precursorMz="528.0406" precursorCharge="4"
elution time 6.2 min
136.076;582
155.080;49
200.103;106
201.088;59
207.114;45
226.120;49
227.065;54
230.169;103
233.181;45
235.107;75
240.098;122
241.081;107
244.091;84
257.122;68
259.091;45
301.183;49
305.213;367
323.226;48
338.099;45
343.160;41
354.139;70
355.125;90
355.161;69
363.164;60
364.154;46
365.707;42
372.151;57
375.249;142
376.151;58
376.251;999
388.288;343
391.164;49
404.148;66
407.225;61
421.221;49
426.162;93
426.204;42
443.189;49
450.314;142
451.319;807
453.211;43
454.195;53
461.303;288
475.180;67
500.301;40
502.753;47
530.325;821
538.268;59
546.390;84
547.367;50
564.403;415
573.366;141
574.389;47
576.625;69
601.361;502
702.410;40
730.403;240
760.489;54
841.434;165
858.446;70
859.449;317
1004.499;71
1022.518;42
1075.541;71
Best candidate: no reliable match
Precursor neutral mass: 2108.133 Da

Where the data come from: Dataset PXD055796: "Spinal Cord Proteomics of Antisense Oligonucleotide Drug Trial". Species sampled: Homo sapiens. Sample details: run type: fraction series; material: spinal cord tissue; extract: high-pH reversed-phase peptide fraction; fraction: 58. Proteins were digested with trypsin. Recorded with HCD fragmentation (instrument: Orbitrap Astral).